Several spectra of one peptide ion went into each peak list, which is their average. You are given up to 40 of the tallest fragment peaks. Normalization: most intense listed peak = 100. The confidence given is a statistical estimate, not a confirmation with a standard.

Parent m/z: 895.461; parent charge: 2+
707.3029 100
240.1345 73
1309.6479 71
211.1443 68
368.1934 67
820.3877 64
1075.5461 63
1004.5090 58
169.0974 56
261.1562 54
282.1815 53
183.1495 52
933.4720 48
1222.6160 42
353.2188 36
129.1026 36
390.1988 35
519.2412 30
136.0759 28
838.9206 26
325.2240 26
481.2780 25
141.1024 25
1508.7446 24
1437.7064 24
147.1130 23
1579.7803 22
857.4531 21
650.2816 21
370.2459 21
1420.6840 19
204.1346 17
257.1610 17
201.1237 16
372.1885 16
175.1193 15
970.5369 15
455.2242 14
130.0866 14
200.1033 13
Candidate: LPAAQSFAALLGMEEGGK - almost certain, 99%
Modified residues: none
Chemical formula: C79H128N20O25S
Monoisotopic mass: 1788.9080 Da
Explained intensity: 93%
Identified fragments:
mz,ion
129.1026,y1-H2O
130.0866,y1-NH3
141.1024,PA-CO internal
147.1130,y1
169.0974,PA internal
183.1495,a2
200.1033,AQ internal
204.1346,y2
211.1443,b2
240.1345,PAA internal
261.1562,y3
282.1815,b3
325.2240,a4
353.2188,b4
368.1934,PAAQ internal
372.1885,y4-H2O
390.1988,y4
455.2242,PAAQS internal
481.2780,b5
519.2412,y5
650.2816,y6
707.3029,y7
820.3877,y8
838.9206,y17++
857.4531,b9
933.4720,y9
970.5369,b10
1004.5090,y10
1075.5461,y11
1222.6160,y12
1309.6479,y13
1420.6840,y14-NH3
1437.7064,y14
1508.7446,y15
1579.7803,y16

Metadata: Sample species: Escherichia coli. Fragmentation mode: HCD.